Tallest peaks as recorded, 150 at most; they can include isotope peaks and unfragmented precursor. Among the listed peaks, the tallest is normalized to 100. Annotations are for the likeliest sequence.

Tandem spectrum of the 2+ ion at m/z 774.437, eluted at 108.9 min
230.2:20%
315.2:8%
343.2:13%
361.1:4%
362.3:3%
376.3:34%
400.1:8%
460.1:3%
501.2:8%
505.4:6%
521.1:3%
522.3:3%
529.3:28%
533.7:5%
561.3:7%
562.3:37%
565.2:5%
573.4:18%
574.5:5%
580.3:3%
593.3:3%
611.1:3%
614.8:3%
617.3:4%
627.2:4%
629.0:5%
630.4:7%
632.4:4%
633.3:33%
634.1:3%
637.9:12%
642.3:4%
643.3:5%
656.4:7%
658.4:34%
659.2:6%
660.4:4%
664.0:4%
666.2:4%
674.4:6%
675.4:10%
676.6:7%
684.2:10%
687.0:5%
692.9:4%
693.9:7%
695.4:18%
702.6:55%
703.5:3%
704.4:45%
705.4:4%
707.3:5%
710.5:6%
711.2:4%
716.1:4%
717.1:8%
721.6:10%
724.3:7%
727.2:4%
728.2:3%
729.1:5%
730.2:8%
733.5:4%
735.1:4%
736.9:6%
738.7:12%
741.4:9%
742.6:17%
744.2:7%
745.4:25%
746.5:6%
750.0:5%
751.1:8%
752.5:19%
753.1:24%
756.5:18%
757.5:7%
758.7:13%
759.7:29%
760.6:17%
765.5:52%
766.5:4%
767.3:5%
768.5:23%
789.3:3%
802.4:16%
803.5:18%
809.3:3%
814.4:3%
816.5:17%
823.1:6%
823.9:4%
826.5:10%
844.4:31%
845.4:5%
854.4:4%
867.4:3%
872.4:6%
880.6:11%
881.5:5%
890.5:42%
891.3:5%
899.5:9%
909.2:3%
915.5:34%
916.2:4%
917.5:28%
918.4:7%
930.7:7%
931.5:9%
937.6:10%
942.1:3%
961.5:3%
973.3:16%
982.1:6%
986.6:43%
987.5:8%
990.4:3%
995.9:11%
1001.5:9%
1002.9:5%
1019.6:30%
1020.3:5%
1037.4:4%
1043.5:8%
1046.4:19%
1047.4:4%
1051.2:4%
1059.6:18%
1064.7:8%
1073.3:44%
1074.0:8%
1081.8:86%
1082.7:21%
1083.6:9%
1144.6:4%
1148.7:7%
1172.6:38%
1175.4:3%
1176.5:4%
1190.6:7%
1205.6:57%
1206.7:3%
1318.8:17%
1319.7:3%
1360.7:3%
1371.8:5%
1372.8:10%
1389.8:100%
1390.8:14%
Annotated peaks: 376.3 = y1, 505.4 = y2, 562.3 = y3, 633.3 = y4, 704.4 = y5, 803.5 = y6, 890.5 = y7, 1019.6 = y8, 1148.7 = y9, 1205.6 = y10, 343.2 = b1, 529.3 = b3, 658.4 = b4, 745.4 = b5, 844.4 = b6, 915.5 = b7, 986.6 = b8, 1043.5 = b9, 1172.6 = b10, 1001.5 = y8-H2O, 826.5 = b6-H2O, 315.2 = a1, 630.4 = a4, 816.5 = a6, 1144.6 = a10, 765.5 = precursor-H2O^2, 659.2 = b4 M+1, 705.4 = y5 M+1, 746.5 = b5 M+1, 845.4 = b6 M+1, 987.5 = b8 M+1, 1206.7 = y10 M+1
Top hit: [TMT6plex]-IGEESVAAGEK[TMT6plex]
Match confidence: very high
Formula: C61[13C]8H116N14[15N]2O23; Theoretical neutral mass: 1546.8608 Da; Cleavages seen: 10 of 10; Peptide ends: one end was not made by the enzyme

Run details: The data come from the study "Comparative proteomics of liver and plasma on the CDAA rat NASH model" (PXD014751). The material is from Rattus norvegicus. Experimental condition: strain: Han Wistar (RjHan:WI); time: 12 weeks on diet; diet: CDAA and CSAA animals mixed in one TMT plex. The proteins underwent trypsin digestion. Spectra were acquired by CID fragmentation; the instrument was Orbitrap Fusion Lumos. MS2 resolution: low (0.5 m/z tolerance).